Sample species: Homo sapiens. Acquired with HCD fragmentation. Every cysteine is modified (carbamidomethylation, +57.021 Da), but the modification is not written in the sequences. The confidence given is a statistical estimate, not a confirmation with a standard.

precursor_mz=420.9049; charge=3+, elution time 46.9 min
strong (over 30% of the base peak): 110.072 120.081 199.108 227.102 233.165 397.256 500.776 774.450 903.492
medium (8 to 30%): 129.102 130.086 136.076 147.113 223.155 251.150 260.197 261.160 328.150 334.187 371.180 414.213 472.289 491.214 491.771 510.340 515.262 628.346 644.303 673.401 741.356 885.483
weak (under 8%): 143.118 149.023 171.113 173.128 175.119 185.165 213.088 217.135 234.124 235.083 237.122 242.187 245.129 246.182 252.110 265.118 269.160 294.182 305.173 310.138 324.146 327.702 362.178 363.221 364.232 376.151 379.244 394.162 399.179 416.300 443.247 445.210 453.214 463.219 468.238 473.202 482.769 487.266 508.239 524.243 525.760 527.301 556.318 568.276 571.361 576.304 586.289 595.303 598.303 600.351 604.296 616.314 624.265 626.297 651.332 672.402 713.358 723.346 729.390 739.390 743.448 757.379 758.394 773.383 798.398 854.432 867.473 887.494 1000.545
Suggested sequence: IFPETYIHLK 99%
Modified residues: none
Calculated monoisotopic mass: 1259.6914 Da
Backbone bonds with an ion: 8 of 9
From protein: Dedicator of cytokinesis protein 5 (DOCK5, Q9H7D0)
Residues: 58-67
Organism: Homo sapiens
Measured neutral mass: 1259.693 Da
Order not shown by the fragments: I1-F2
Peak annotations:
y1	147.113
y2	260.197
y3	397.256
y4	510.340
y5	673.401
y6	774.450
y7	903.492
y8	1000.545
y8++	500.776
y8+++	334.187
b2	261.160
y1-H2O	129.102
y1-NH3	130.086
y2-H2O	242.187
y3-H2O	379.244
y7-H2O	885.483
y7-H2O++	443.247
y8-H2O++	491.771
a2	233.165
internal PE-CO	199.108
internal FP-CO	217.135
internal IH-CO	223.155
internal PE	227.102
internal TY-CO	237.122
internal FP	245.129
internal IH	251.150
internal TY	265.118
internal PET-H2O	310.138
internal PET	328.150
internal IHL	364.232
internal ETY-H2O	376.151
internal ETY	394.162
internal YIH	414.213
internal PETY	491.214
internal TYIH	515.262
internal YIHL	527.301
internal PETYI	604.296
internal PETYIH	741.356
Imm-H	110.072
Imm-F	120.081
Imm-Y	136.076